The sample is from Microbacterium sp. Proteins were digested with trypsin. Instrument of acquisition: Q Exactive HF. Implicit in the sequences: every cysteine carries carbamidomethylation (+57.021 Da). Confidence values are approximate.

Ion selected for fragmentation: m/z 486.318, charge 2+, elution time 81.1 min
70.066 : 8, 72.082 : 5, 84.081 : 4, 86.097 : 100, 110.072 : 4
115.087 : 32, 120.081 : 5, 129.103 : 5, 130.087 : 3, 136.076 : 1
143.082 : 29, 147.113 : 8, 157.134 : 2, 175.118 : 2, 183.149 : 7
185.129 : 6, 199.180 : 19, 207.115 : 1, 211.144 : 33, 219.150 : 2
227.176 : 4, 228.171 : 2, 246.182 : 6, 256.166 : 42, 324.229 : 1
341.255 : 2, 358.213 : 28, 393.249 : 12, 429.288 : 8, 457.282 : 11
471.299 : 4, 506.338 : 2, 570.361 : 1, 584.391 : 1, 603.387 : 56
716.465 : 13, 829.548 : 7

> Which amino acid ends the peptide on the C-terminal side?
Lysine, i.e. K.

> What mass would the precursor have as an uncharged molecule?
With 1.00728 as the proton mass, (m/z − 1.00728) × 2 = 970.621 Da.

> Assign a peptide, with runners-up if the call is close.
AALIPLFVK
Estimated confidence: secure

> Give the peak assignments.
147.113 → y1
246.182 → y2
393.249 → y3
506.338 → y4
603.387 → y5
716.465 → y6
829.548 → y7
143.082 → b2
256.166 → b3
129.103 → y1-H2O
130.087 → y1-NH3
115.087 → a2
228.171 → a3
157.134 → int(AL-CO)
183.149 → int(IP-CO)
185.129 → int(AL)
199.180 → int(LI-CO)
211.144 → int(IP)
227.176 → int(LI)
324.229 → int(LIP)
358.213 → int(PLF)
457.282 → int(PLFV)
471.299 → int(IPLF)
70.066 → immonium P
72.082 → immonium V
84.081 → immonium K-NH3
86.097 → immonium L/I
120.081 → immonium F